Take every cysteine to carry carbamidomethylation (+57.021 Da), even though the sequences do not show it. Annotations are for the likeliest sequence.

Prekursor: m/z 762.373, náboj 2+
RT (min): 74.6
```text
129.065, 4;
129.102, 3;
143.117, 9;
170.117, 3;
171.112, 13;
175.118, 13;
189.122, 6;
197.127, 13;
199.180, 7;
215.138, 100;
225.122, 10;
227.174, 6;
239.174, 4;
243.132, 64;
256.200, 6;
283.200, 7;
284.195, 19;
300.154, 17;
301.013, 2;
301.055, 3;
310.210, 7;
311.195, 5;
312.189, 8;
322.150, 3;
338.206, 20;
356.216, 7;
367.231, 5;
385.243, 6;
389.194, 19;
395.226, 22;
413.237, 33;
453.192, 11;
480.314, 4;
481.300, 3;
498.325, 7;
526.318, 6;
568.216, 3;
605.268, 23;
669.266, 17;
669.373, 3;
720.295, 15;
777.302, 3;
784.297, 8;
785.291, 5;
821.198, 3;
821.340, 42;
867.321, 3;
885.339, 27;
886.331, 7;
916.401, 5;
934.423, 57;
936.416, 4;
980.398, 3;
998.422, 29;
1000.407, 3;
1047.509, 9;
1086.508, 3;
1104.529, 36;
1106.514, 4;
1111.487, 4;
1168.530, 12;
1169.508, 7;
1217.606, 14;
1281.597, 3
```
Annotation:
mz,ion
143.117,IG-CO internal
171.112,IG internal
175.118,y1
199.180,II-CO internal
215.138,a2
225.122,b2-H2O
227.174,II internal
243.132,b2
284.195,IIG internal
322.150,y2
338.206,b3-H2O
356.216,b3
385.243,a4
389.194,y3-CH4SO
395.226,b4-H2O
413.237,b4
453.192,y3
498.325,a5
526.318,b5
568.216,y4
605.268,y5-CH4SO
669.266,y5
720.295,y6-CH4SO
784.297,y6
821.340,y7-CH4SO
867.321,y7-H2O
885.339,y7
934.423,y8-CH4SO
998.422,y8
1047.509,y9-CH4SO
1104.529,y10-CH4SO
1168.530,y10
1217.606,y11-CH4SO
Best candidate: EIIGILTDTDMM[+15.9949]R
Reliability: moderate
Runners-up: EIIGILTDTDM[+15.9949]MR (very low)
The peaks do not settle the modification site.
From protein: CBS domain-containing protein (NITMOv2_1775, A0A0K2GB69)
Protein's organism: Nitrospira moscoviensis
Observed mass: 1522.731 Da

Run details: Organism(s): Nitrospira moscoviensis. Experimental condition: run type: fraction series; strain: M-1; genome: NZ_CP011801.1; material: cells; medium: NOB mineral salts medium with nitrite; setting: membrane bioreactor, steady state; extract: soluble protein fraction, high pH reversed-phase fractionated; fraction: high pH fraction 5. enzyme=trypsin. Mass spectrometer: Q Exactive.